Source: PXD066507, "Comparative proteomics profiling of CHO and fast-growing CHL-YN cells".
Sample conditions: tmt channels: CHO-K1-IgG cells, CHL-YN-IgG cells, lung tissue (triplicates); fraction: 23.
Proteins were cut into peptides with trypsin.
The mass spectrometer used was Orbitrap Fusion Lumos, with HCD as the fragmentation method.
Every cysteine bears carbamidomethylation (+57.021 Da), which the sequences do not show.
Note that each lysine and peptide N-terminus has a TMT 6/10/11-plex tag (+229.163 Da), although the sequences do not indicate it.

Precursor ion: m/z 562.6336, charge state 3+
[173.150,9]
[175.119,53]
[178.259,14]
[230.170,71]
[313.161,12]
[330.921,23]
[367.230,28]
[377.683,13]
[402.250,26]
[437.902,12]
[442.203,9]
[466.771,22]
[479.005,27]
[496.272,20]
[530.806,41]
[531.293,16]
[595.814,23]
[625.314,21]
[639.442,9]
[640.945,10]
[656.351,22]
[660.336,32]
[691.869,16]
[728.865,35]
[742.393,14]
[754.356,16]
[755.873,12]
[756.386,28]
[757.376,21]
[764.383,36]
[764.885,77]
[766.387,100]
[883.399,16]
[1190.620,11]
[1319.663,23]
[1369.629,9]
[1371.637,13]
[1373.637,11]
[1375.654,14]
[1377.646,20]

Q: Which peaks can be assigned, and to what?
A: 175.119 y1, 230.170 cleaved tag, 313.161 b3 2+, 367.230 b1, 377.683 b4 2+, 402.250 y5 2+, 442.203 b5 2+, 466.771 y6 2+, 496.272 b2, 531.293 y7 2+, 595.814 y8 2+, 625.314 b3, 656.351 b7 2+, 660.336 y9 2+, 691.869 b8 2+, 754.356 b4, 756.386 b9 2+, 883.399 b5, 1190.620 y8, 1319.663 y9

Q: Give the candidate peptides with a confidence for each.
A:
1. HEEEEAKAER (prob. 99%)

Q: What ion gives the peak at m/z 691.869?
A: That peak, m/z 691.869, is b8 2+: the first 8 residues (HEEEEAKA), charge 2+.

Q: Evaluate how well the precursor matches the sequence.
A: With a calculated m/z of 562.6335, the error comes to +0.2 ppm.

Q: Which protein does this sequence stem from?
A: Proteasome subunit alpha type (Psma4, G3H0C2), residues 240 to 249.